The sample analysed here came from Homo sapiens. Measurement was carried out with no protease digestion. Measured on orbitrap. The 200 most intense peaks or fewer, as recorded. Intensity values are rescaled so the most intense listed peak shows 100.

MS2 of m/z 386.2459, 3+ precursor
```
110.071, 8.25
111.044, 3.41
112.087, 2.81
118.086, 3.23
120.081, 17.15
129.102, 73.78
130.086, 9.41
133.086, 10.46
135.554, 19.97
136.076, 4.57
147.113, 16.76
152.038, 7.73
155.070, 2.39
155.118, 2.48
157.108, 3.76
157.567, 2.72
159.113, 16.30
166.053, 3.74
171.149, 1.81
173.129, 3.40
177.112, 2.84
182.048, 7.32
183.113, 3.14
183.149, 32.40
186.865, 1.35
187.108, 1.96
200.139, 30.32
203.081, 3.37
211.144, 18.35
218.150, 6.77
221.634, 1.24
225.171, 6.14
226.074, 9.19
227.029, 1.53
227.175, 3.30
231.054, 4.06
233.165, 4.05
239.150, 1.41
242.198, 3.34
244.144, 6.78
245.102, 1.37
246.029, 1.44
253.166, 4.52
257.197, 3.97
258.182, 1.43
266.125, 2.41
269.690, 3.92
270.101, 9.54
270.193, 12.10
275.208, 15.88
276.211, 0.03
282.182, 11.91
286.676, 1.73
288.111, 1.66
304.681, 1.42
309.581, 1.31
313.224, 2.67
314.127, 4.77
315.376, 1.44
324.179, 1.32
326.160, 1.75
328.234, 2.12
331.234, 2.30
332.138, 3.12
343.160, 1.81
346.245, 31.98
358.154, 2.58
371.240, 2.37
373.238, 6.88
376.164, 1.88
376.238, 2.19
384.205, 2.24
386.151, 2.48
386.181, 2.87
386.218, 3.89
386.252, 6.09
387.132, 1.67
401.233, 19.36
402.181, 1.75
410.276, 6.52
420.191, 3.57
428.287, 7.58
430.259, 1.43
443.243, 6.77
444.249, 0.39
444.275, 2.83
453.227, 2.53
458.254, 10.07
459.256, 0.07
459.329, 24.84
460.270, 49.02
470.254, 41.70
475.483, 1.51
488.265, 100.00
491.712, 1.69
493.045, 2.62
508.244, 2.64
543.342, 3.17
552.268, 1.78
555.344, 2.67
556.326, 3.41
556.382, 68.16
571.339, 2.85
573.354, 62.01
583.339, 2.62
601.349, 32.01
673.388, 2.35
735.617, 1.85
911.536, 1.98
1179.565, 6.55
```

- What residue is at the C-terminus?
  It is lysine (K).

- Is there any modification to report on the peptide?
  None.

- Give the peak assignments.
  y1 147.11
y2 275.21
y3 346.25
y4 459.33
y5 556.38
y8^2 444.28
b2 270.19
b3 401.23
b4 488.27
b5 601.35
y1-H2O 129.10
y1-NH3 130.09
y2-H2O 257.20
y2-NH3 258.18
y3-H2O 328.23
b2-NH3 253.17
b3-NH3 384.21
b4-H2O 470.25
b5-H2O 583.34
a2 242.20
a3 373.24
a4 460.27
a5 573.35
LP-CO internal 183.15
AK internal 200.14
LP internal 211.14
PIA internal 282.18
IAK internal 313.22
PIAK internal 410.28
imm. R-NH3 112.09
y2 13C 276.21

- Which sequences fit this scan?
  RLMSLPIAKK - 0.99

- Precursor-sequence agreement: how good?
  Theoretical m/z 386.2460; mass error -0.3 ppm.